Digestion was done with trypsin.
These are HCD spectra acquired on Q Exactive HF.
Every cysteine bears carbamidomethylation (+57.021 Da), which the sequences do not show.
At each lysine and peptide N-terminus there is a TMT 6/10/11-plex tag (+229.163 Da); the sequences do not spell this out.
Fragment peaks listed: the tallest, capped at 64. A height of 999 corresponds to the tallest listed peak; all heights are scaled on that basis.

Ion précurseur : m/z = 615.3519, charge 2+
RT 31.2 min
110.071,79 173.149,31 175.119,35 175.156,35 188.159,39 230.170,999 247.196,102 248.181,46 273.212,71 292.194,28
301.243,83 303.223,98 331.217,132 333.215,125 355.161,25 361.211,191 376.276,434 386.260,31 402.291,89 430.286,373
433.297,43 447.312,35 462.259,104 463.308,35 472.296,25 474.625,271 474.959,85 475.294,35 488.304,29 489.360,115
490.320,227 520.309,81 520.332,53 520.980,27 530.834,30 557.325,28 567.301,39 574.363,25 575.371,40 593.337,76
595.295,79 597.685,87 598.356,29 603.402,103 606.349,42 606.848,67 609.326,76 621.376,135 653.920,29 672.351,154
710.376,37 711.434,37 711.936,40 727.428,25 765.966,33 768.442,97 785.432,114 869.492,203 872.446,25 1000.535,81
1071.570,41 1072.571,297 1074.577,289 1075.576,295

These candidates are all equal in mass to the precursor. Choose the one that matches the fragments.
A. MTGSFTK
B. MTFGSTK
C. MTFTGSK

C. Match counts for b and y ions: 6 for A, 7 for B and 10 for C.

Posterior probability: 0.99
Peak identities:
230.170: cleaved tag
333.215: a1
361.211: b1
376.276: y1
462.259: b2
463.308: y2
520.332: y3
606.349: precursor-H2O(2+)
609.326: b3
621.376: y4
710.376: b4
768.442: y5
869.492: y6